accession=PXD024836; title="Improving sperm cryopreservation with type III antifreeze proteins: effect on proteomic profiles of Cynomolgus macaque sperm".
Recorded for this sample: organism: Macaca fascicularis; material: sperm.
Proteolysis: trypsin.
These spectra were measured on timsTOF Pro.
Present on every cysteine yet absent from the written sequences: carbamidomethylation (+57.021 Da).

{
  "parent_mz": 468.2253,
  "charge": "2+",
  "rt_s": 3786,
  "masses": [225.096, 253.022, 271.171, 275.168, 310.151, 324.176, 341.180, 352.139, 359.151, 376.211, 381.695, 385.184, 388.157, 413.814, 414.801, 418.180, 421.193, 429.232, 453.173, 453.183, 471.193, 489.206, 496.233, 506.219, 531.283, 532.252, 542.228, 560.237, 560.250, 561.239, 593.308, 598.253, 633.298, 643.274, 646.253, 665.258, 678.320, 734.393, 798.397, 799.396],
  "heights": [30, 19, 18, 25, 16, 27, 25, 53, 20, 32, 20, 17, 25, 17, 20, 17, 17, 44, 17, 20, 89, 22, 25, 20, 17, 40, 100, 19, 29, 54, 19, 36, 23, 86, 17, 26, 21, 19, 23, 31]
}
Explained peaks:
m/z 225.10: b2
m/z 275.17: y2
m/z 376.21: y3
m/z 388.16: b3
m/z 471.19: b4-H2O
m/z 489.21: b4
m/z 542.23: b5-H2O
m/z 560.24: b5
m/z 643.27: b6-H2O
m/z 798.40: y7
Best candidate: HSYTATQK (very strong, 99%)
PTMs: none | Formula: C40H62N12O14 | Intensity explained: 38% | Precursor neutral mass: 934.436 Da | Termini: one end was not made by the enzyme